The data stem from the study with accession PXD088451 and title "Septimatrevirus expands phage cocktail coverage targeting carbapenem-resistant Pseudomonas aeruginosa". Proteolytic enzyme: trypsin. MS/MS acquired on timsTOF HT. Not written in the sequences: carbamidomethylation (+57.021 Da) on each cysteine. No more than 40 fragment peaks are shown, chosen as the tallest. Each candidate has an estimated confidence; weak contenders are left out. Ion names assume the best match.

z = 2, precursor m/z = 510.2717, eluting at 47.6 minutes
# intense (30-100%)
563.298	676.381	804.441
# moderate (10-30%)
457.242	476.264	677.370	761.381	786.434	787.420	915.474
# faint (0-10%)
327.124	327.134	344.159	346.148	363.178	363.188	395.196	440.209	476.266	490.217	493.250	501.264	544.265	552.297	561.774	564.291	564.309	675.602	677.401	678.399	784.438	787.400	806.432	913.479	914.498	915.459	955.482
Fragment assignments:
y3: 363.178
y4: 476.264
y5: 563.298
y6: 676.381
y7: 804.441
b3: 344.159
b4: 457.242
b5: 544.265
y3-NH3: 346.148
y7-H2O: 786.434
y7-NH3: 787.420
y8-H2O: 914.498
y8-NH3: 915.474
b3-NH3: 327.134
b4-NH3: 440.209
precursor-H2O 2+: 501.264
Interpretation: SQQLSLGMR [99%]
Modifications: none
Monoisotopic mass: 1018.5230 Da
Mass error: +5.8 ppm
Share of listed intensity explained: 71%
Bonds covered: 5 of 8
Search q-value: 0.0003
Precursor neutral mass: 1018.529 Da
Order not shown by the fragments: S1-Q2, G7-R9